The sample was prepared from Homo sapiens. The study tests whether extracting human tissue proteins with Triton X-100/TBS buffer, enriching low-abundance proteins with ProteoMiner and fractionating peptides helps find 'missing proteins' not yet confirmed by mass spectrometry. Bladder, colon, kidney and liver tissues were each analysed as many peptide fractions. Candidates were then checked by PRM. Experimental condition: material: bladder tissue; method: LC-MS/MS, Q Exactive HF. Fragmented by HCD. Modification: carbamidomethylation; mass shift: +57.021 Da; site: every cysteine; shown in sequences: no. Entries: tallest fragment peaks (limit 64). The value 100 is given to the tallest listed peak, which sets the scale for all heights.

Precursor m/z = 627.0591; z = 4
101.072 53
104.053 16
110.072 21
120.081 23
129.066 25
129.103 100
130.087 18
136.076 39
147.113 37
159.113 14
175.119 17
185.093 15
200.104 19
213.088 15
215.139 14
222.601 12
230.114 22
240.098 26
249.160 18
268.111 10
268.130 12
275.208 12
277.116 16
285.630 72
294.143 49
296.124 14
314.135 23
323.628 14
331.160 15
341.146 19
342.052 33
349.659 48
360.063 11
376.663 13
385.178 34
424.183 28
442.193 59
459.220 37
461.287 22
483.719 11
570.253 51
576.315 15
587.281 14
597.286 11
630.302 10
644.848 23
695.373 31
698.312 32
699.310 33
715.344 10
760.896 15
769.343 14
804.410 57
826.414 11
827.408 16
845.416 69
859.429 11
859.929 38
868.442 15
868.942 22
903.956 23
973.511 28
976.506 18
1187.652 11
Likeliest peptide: [Acetyl]-NGTQQQAQSMTTTIKPGDDWKK
Confidence: 0.99
Mods: acetylation on the N-terminus
Chemical formula: C105H169N31O38S
Theoretical neutral mass: 2504.1966 Da
Share of listed intensity explained: 42%
Cleavages seen: 13 of 21
Source protein: Probable ATP-dependent RNA helicase DDX6 (DDX6, P26196)
Residues the ladder does not order: N1-Q6, T13-I14, P16-D18
Assigned peaks:
y1-H2O	129.103
y7	845.416
y14(2+)	804.410
imm Q	101.072
y15-NH3(2+)	859.929
y1	147.113
b6	699.310
y12(2+)	695.373
y8	973.511
a1	129.066
y16(2+)	903.956
y11(2+)	644.848
y3	461.287
y15(2+) 13C	868.942
y1-NH3	130.087
imm M	104.053
y7-H2O	827.408
y13(2+)	760.896
y15(2+)	868.442
y4	576.315
y2	275.208
y15-H2O(2+)	859.429
y10	1187.652